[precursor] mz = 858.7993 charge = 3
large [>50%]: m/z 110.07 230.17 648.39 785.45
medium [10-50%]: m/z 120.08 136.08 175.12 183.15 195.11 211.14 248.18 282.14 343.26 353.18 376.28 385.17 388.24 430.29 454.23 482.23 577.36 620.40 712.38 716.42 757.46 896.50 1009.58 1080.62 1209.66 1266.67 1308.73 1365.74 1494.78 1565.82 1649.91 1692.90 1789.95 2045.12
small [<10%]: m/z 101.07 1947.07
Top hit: [TMT6plex]-LSFAHPPSAEVEAIALATLHDR (confidence 99%)
Chemical formula: C113[13C]4H185N30[15N]O34
Monoisotopic mass: 2573.3805 Da
Precursor mass error: -1.7 ppm
Bond coverage: 13 of 21
From protein: Phosphoribosylformylglycinamidine synthase (PFAS, O15067)
Protein's organism: Homo sapiens
Neutral mass: 2573.376 Da
Stretches of unproven order: P7-E10, A15-L16, A17-D21
Peak annotations: [(230.17, "whole tag"), (648.39, "b4"), (785.45, "b5"), (110.07, "imm. H"), (577.36, "b3"), (757.46, "a5"), (175.12, "y1"), (1266.67, "b10"), (896.50, "y8"), (1494.78, "b12"), (482.23, "int(PPSAE)"), (1789.95, "y17"), (1209.66, "y11"), (120.08, "imm. F"), (1565.82, "b13"), (1080.62, "y10"), (343.26, "b1"), (282.14, "int(PPS)"), (353.18, "int(PPSA)"), (620.40, "a4"), (1009.58, "y9"), (430.29, "b2"), (712.38, "y6"), (1308.73, "y12"), (1692.90, "y16"), (1365.74, "b11"), (195.11, "int(PP)"), (385.17, "int(PSAE)")]

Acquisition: Sampled organism(s): Homo sapiens. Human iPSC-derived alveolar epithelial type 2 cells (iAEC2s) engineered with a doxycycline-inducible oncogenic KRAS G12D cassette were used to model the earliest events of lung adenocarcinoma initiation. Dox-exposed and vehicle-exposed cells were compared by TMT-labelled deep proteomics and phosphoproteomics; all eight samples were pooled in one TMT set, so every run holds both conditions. Conditions of this sample: strain: iPSC line with NKX2-1 GFP and SFTPC tdTomato reporters; material: iPSC-derived alveolar epithelial type 2 cells; genotype: doxycycline-inducible KRAS G12D in AAVS1; extract: whole proteome; tmt mix: doxycycline vs vehicle. Proteolysis was carried out with trypsin. Run on Q Exactive HF-X. Peaks come from MaxQuant's processed lists, in which most multiply charged fragments are given as 1+.